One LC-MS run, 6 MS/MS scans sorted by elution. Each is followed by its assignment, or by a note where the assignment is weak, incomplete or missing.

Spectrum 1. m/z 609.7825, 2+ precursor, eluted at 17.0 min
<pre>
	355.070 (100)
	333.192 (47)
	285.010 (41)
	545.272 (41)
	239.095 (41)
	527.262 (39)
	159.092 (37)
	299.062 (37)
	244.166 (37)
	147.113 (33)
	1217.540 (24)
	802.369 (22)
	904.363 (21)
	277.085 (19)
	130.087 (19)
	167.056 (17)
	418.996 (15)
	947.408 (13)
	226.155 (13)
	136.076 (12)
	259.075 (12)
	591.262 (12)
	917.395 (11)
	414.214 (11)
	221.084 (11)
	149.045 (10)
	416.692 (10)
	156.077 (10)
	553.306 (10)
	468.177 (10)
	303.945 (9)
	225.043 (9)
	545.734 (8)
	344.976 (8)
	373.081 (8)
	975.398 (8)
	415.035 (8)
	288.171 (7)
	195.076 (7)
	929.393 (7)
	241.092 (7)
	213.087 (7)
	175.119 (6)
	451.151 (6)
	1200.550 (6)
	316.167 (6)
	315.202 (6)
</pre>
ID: IYHSHIDAPK, carrying a calcium ion in place of two protons (+37.947 Da) at an undetermined site
Estimated confidence: 0.90
Next best: none in contention
Species: Equus caballus
Neutral mass: 1217.550 Da
Ions assigned: y2 = 244.17, y1 = 147.11, b7 = 904.36, y1-NH3 = 130.09, a8 = 947.41, y2-H2O = 226.16, Y immonium = 136.08, b3 = 414.21, y4 = 468.18, b8 = 975.40, y4-NH3 = 451.15, y3 = 315.20

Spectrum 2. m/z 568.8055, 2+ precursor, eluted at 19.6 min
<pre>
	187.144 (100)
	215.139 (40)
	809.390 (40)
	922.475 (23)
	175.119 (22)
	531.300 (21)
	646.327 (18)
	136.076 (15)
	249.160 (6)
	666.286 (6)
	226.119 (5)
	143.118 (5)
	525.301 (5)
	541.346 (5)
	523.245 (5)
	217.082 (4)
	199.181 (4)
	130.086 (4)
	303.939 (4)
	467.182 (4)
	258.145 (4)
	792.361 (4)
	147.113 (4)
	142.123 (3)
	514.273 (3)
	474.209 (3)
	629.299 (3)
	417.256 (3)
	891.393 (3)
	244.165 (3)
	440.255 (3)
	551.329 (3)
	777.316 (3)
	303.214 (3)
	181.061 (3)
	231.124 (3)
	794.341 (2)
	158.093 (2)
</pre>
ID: TLIYGD(cam)NKR
Estimated confidence: 0.70
Next best: none in contention
Neutral mass: 1135.596 Da
Ions assigned: a2 = 187.14, b2 = 215.14, y6 = 809.39, y7 = 922.48, y1 = 175.12, y5 = 646.33, Y immonium = 136.08, y6-NH3 = 792.36, y5-NH3 = 629.30, y3 = 417.26, y2 = 303.21, y1-NH3 = 158.09

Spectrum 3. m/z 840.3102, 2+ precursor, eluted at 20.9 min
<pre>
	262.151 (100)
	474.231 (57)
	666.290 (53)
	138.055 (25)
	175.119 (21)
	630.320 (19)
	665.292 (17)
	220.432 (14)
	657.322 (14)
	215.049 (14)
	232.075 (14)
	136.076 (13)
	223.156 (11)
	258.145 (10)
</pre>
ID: AC(cam)DEDDDNDGVPDSR
Estimated confidence: 0.90
Next best: none in contention
Chemical formula: C62H94N20O33S
Mass error: +2.7 ppm
Intensity explained: 55%
Bond coverage: 5 of 14
Species: Equus caballus
Neutral mass: 1678.606 Da
Residues the ladder does not order: A1-C2, D3-D9, G10-V11, P12-D13
Ions assigned: y2 = 262.15, y4 = 474.23, y1 = 175.12, y6 = 630.32, b2 = 232.08

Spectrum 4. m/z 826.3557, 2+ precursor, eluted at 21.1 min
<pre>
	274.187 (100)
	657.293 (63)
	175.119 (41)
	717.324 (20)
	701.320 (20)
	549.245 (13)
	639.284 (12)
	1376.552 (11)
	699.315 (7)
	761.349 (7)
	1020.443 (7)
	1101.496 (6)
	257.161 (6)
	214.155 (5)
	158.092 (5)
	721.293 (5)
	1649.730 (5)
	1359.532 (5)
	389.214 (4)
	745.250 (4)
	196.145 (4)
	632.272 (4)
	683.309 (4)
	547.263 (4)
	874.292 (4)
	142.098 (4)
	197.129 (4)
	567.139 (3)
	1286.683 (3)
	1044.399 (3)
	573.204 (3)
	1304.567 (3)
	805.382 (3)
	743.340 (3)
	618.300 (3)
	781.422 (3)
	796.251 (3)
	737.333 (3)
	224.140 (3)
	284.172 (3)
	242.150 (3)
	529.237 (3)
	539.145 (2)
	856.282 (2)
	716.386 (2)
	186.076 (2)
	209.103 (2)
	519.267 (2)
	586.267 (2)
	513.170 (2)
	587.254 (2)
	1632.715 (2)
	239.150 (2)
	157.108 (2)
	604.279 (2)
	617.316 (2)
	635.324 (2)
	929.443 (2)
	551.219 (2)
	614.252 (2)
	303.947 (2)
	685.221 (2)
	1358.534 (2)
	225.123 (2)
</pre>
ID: QLTQHAVEGDC(cam)DVR, carrying an aluminium ion in place of three protons (+23.958 Da) at an undetermined site
Estimated confidence: 0.90
Next best: none in contention
Species: Equus caballus
Neutral mass: 1650.697 Da
Ions assigned: y2 = 274.19, y1 = 175.12, y4 = 549.25, y2-NH3 = 257.16, a2 = 214.16, y1-NH3 = 158.09, y6 = 721.29, y3 = 389.21, y7 = 874.29, y9 = 1044.40, b2-H2O = 224.14, b2 = 242.15, y7-H2O = 856.28, int. HA = 209.10, y1-H2O = 157.11, b2-NH3 = 225.12

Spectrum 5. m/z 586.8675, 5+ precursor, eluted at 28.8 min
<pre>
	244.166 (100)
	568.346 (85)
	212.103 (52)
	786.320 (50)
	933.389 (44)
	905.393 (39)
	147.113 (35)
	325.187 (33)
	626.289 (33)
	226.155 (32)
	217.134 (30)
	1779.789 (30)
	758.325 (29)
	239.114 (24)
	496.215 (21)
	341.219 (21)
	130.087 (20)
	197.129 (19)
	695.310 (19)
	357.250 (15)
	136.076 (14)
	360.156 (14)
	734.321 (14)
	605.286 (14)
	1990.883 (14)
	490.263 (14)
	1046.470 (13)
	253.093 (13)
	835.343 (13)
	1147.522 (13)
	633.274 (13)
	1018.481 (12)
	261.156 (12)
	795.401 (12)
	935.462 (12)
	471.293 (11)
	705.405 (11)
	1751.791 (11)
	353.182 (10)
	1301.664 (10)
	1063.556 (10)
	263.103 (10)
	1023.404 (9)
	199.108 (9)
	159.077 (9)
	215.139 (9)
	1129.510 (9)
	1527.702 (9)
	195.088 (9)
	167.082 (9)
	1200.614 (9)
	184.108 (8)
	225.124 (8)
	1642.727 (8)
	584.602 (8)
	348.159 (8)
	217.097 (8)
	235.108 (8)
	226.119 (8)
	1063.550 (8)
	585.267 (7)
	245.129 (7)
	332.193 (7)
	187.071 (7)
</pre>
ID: EQ(-nh3)STRPIPLPESPPC(cam)EGDNDEEEPPK
Estimated confidence: 0.35
Next best: none in contention
Neutral mass: 2929.301 Da
Ions assigned: y2 = 244.17, y1 = 147.11, y2-H2O = 226.16, y3 = 341.22, y1-NH3 = 130.09, b7 = 795.40, b5 = 585.27

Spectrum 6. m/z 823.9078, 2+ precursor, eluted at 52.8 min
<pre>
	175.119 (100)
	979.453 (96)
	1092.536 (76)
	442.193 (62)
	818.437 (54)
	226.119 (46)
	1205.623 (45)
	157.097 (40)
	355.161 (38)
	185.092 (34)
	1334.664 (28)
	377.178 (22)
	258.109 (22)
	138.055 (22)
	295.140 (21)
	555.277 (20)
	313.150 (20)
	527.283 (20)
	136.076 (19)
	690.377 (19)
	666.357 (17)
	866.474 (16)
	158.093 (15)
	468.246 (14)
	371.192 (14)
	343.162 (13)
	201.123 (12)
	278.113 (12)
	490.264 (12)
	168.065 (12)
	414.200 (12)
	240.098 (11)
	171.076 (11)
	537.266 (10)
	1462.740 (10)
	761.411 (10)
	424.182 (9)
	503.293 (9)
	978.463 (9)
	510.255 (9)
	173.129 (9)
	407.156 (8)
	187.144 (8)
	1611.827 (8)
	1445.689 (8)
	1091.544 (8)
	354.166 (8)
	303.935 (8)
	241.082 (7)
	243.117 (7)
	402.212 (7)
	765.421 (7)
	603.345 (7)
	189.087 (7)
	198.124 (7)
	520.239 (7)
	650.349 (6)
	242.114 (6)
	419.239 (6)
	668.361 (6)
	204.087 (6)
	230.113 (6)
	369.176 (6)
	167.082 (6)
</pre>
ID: unknown
Neutral mass: 1645.801 Da

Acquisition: Organism: Equus caballus. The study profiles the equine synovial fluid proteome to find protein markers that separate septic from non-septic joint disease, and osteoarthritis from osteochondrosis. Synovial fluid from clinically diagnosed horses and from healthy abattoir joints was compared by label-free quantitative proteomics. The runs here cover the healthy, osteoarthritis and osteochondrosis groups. Conditions of this sample: material: synovial fluid; health: osteochondrosis; extract: ProteoMiner low-abundance protein enrichment, on-bead tryptic digest. Enzyme: trypsin. MS instrument: Q Exactive.